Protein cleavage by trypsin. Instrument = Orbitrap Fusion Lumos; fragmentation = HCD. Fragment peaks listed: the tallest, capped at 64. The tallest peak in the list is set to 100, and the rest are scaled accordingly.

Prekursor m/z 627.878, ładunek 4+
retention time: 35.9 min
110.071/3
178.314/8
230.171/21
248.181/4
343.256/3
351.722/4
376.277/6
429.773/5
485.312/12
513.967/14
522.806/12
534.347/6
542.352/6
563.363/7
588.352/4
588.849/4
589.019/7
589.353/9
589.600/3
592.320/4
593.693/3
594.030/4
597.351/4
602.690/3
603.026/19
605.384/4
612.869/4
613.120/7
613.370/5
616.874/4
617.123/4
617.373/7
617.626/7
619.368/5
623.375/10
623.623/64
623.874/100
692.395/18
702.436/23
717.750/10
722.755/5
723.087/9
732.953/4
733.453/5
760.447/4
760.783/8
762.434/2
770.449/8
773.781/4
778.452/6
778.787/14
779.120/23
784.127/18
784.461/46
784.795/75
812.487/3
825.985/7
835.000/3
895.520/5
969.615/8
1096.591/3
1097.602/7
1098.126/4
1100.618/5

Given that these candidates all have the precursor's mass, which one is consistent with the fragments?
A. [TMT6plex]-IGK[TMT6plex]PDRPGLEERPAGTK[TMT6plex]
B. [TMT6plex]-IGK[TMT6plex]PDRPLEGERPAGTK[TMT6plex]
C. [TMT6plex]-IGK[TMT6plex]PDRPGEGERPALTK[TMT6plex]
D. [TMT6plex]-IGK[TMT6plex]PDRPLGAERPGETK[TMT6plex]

Answer B: [TMT6plex]-IGK[TMT6plex]PDRPLEGERPAGTK[TMT6plex]. b and y ions matched: 16 for A, 18 for B, 9 for C and 10 for D.

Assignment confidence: very strong
Assigned peaks:
- y1+, 376.28
- y3+, 534.35
- y4+, 605.38
- y5+, 702.44
- y5++, 351.72
- y6++, 429.77
- y8++, 522.81
- y11++, 692.40
- y12++, 770.45
- y12+++, 513.97
- y16+++, 722.76
- b1+, 343.26
- b5+, 969.62
- b5++, 485.31
- b6++, 563.36
- b9++, 732.95
- b11++, 825.99
- b12+++, 603.03
- y4-NH3+, 588.35
- b12-NH3++, 895.52
- precursor-H2O++++, 623.38
- precursor-NH3++++, 623.62
- tag ion, 230.17
- precursor-NH3++++ isotope, 623.87
- y16+++ isotope, 723.09
- b9++ isotope, 733.45